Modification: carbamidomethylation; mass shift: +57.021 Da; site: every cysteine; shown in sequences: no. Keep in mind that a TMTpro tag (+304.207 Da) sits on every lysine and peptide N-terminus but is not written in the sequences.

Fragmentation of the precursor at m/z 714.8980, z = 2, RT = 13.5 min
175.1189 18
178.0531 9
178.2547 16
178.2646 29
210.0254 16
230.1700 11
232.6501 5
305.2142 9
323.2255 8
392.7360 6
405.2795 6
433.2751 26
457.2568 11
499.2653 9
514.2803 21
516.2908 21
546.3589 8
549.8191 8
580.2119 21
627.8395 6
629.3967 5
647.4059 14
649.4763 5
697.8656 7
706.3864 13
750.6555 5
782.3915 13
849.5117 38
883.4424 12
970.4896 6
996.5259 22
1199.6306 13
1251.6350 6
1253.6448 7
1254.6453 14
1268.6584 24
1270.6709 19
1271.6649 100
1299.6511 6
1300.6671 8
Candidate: QLTHENVQR [99%]
Modified residues: only the fixed ones | Calculated mass: 1427.7806 Da | Precursor error: +0.6 ppm | Share of listed intensity explained: 36% | Protein match: Splicing factor 3A subunit 3 (Sf3a3, Q9D554) | Neutral mass: 1427.781 Da
Matched peaks: b1+ 433.2751, y8+ 996.5259, y4+ 516.2908, b6++ 514.2803, y1+ 175.1189, b3+ 647.4059, y6+ 782.3915, p-NH3++ 706.3864, y7+ 883.4424, b5++ 457.2568, intact tag 305.2142, y4-NH3+ 499.2653, b2+ 546.3589, a1+ 405.2795, b8++ 627.8395, b4++ 392.7360, b3-H2O+ 629.3967

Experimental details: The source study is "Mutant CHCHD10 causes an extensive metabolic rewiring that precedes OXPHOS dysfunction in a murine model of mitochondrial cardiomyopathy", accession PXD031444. The material is from Mus musculus. The sample: material: heart. Digested with trypsin. These are HCD spectra acquired on Orbitrap Fusion Lumos.